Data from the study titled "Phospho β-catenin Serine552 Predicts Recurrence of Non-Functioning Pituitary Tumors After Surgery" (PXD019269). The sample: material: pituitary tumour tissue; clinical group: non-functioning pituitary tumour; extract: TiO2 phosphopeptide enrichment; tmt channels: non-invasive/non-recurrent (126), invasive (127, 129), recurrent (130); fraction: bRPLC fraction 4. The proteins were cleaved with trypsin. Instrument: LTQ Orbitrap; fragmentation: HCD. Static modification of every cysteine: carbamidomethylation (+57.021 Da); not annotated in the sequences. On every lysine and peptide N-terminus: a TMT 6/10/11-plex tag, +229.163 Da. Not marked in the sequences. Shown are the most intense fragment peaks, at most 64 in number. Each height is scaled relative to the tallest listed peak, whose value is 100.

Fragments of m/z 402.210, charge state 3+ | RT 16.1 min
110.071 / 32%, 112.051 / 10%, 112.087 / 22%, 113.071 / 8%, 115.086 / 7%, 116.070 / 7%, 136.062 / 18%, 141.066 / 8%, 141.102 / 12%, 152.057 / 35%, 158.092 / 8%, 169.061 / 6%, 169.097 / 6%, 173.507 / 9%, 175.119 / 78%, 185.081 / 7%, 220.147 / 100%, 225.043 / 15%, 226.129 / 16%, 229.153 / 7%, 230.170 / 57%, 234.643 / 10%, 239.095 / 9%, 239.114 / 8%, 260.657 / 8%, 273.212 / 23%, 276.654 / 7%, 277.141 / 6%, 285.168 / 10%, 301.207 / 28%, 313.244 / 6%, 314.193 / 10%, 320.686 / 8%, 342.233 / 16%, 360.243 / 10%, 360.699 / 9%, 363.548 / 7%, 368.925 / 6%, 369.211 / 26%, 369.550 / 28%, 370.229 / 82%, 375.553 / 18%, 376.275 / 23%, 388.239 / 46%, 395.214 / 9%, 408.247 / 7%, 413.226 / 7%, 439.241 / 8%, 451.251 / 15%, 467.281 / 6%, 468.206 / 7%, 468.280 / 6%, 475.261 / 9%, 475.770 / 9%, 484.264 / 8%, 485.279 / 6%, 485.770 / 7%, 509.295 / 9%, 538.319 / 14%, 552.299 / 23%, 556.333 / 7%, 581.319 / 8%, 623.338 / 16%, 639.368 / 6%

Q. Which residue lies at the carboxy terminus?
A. R, arginine.

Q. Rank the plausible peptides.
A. AS[+79.9663]PATHRR
Reliability: 99%

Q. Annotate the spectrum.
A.
110.071  immonium H
112.087  immonium R-NH3
141.102  internal-PA-CO
158.092  y1-NH3
169.097  internal-PA
175.119  y1
226.129  y3-NH3^2
230.170  intact tag
234.643  y3^2
239.114  internal-TH
273.212  a1
276.654  y4-NH3^2
285.168  y4^2
301.207  b1
314.193  y2-NH3
320.686  y5^2
360.699  y6-NH3^2
369.211  y6^2
369.550  precursor-H3PO4^3
370.229  b2-H3PO4
395.214  internal-THR
451.251  y3-NH3
467.281  b3-H3PO4
468.206  b2
468.280  y3
538.319  b4-H3PO4
552.299  y4-NH3
623.338  y5-NH3
639.368  b5-H3PO4

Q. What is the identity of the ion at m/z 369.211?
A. Assignment for m/z 369.211: y6^2, i.e. the last 6 residues (PATHRR), charge 2+.

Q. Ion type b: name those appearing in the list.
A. b1 and b2.

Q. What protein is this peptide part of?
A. Serine/arginine repetitive matrix protein 2 (SRRM2, Q9UQ35), residues 1868 to 1875.

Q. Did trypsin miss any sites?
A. 1, after R7.